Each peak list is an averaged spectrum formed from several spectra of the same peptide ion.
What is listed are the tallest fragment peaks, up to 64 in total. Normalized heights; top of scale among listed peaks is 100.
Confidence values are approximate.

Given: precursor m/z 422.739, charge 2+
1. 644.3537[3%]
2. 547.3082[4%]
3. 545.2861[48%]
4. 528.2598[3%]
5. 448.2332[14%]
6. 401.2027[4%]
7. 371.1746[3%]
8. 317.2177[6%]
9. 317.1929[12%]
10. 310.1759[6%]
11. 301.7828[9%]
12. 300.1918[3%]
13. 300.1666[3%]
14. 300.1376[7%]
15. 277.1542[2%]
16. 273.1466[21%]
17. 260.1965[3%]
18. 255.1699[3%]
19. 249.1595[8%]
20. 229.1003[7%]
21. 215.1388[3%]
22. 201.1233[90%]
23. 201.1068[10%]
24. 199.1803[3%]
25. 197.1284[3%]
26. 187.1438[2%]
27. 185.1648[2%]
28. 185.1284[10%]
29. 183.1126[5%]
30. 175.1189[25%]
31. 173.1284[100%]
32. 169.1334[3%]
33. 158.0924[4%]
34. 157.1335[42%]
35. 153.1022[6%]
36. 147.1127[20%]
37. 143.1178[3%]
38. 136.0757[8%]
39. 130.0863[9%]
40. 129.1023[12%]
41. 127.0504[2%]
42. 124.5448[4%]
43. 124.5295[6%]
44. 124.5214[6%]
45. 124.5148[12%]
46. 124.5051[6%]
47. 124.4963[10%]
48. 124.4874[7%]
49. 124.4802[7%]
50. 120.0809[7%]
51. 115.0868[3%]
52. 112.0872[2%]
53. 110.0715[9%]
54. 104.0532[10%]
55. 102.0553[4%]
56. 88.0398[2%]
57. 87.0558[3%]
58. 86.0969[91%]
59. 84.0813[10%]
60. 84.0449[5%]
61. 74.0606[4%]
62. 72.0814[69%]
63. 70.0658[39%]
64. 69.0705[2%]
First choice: SLVPMAAR 99%
Calculated monoisotopic mass: 843.4637 Da
Matched intensity: 68%
Bond coverage: 5 of 7
Protein: D-alanine--D-alanine ligase B (ddlB, P07862)
Species: Escherichia coli
Fragment annotation:
ion	m/z
immonium P	70.0658
immonium V	72.0814
immonium L/I	86.0969
immonium M	104.0532
immonium R-NH3	112.0872
y1-NH3	158.0924
int. VP-CO	169.1334
a2	173.1284
y1	175.1189
b2-H2O	183.1126
int. VP	197.1284
int. PM-CO	201.1068
b2	201.1233
int. PM	229.1003
y5(2+)	273.1466
int. PMA	300.1376
y3-NH3	300.1666
b3	300.1918
y3	317.1929
int. PMAA	371.1746
y4	448.2332
y5-NH3	528.2598
y5	545.2861
y6	644.3537

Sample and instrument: Origin (species): Escherichia coli. Fragmentation used: HCD.